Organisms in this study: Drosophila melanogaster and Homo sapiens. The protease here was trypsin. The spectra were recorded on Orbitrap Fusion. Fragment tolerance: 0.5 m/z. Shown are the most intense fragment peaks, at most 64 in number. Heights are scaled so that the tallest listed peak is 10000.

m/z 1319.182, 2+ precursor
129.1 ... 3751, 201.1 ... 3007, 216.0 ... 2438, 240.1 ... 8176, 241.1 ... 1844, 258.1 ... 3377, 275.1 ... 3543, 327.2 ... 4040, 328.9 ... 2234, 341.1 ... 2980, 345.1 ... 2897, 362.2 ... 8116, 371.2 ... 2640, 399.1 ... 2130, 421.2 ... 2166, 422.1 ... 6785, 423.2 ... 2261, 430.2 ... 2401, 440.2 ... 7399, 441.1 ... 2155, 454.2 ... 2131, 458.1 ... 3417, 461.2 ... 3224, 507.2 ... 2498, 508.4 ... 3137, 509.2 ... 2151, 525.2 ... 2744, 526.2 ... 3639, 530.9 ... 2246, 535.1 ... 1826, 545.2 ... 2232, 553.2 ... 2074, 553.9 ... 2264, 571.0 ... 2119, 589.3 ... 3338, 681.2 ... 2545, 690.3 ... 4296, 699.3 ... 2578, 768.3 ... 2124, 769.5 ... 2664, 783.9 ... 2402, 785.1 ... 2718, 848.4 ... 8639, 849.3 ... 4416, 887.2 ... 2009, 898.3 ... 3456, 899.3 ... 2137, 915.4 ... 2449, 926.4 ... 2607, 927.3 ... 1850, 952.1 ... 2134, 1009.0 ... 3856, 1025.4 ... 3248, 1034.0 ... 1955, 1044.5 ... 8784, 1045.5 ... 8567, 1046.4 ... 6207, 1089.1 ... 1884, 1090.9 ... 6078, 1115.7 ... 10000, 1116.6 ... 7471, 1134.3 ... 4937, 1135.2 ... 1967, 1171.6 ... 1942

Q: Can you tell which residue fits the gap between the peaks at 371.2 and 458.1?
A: The residue matching the gap of 86.9 is serine (S), residue mass 87.0.

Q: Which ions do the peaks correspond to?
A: {"b3-H2O": 240.1, "b3": 258.1, "y2": 275.1, "y3-NH3": 345.1, "y3": 362.2, "b4": 371.2, "a5": 430.2, "b5-H2O": 440.2, "b5-H2O isotope": 441.1, "b5": 458.1, "y4": 461.2, "y5": 589.3, "y6": 690.3, "b7": 699.3, "b8-H2O": 768.3, "y8": 848.4, "y8 isotope": 849.3, "b9-H2O": 915.4, "y17(2+)": 926.4, "y19(2+)": 1034.0, "y10": 1044.5, "y20(2+)": 1090.9, "y11": 1115.7, "y11 isotope": 1116.6, "y21(2+)": 1134.3}

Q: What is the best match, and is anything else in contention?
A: GTVISLQSFLC(+57.02)NSDAPVGTTQVSKK (99%)

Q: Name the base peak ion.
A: At m/z 1115.7 the ion is y11, which denotes the last 11 residues (APVGTTQVSKK), charge 1+.

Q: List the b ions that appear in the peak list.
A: b3, b4, b5 and b7.

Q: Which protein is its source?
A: Eukaryotic initiation factor 4B (eIF4B, Q7PLL3, Drosophila melanogaster), residues 13 to 37.

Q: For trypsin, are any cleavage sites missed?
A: Cleavage was missed after K24, for a total of 1.